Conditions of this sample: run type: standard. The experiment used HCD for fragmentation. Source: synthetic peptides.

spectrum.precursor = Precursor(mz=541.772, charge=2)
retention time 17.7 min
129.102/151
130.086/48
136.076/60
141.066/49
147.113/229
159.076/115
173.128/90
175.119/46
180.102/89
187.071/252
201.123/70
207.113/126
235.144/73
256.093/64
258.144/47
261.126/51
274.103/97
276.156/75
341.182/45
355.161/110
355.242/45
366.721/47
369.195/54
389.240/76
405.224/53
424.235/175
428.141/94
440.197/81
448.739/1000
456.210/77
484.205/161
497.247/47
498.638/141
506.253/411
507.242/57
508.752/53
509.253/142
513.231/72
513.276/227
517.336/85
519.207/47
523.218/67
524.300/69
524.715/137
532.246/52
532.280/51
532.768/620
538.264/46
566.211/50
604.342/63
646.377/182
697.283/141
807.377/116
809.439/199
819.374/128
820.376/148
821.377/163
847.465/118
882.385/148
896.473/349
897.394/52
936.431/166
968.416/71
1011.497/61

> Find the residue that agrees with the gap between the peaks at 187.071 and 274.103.
The match is serine (S): gap 87.032, residue mass 87.032.

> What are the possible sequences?
ADSYEKLEK
Confidence: high, 99%

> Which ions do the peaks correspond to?
129.102: y1-H2O+; 130.086: y1-NH3+; 136.076: Y immonium; 147.113: y1+; 159.076: a2+; 187.071: b2+; 256.093: b3-H2O+; 258.144: y2-H2O+; 274.103: b3+; 276.156: y2+; 389.240: y3+; 405.224: y6++; 448.739: y7++; 497.247: y8-H2O++; 506.253: y8++; 517.336: y4+; 532.768: prec-H2O++; 566.211: b5+; 646.377: y5+; 809.439: y6+; 896.473: y7+; 936.431: b8+; 1011.497: y8+

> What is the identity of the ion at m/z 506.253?
The signal at m/z 506.253 corresponds to y8++, namely the last 8 residues (DSYEKLEK), charge 2+.

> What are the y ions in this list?
y1, y2, y3, y4, y5, y6, y7 and y8.

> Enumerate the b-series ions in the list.
b2, b3, b5 and b8.